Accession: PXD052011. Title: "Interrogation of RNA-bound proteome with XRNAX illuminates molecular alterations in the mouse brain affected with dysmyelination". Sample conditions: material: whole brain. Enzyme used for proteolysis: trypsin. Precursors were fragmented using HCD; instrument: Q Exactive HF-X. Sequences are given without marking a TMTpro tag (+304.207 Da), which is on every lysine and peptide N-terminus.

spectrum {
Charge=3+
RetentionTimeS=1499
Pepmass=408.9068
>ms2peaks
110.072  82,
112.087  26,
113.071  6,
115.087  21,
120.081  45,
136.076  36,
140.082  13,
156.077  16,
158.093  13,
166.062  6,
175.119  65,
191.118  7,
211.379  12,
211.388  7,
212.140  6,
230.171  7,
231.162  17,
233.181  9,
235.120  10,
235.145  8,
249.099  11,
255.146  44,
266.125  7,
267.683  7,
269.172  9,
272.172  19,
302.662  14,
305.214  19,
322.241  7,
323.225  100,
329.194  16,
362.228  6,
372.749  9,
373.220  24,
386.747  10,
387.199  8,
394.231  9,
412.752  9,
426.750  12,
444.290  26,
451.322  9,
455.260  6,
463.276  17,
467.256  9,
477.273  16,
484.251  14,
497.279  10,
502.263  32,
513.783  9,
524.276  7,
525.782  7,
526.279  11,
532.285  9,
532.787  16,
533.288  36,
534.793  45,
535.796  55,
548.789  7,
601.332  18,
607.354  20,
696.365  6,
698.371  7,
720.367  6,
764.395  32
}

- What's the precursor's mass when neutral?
  M = (m/z − 1.00728) × 3 = 1223.699 Da.

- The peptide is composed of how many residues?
  It contains 7 residues.

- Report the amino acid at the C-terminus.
  Arginine (R)

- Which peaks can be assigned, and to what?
  175.119: y1
272.172: y2
373.220: y3
502.263: y4
601.332: y5
764.395: y6
231.162: b1^2
362.228: b3^2
426.750: b4^2
477.273: b5^2
158.093: y1-17
255.146: y2-17
484.251: y4-18
607.354: b2-17
112.087: Imm-R-17
136.076: Imm-Y
305.214: cleaved tag

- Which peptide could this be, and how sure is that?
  {"RYVETPR": "99%"}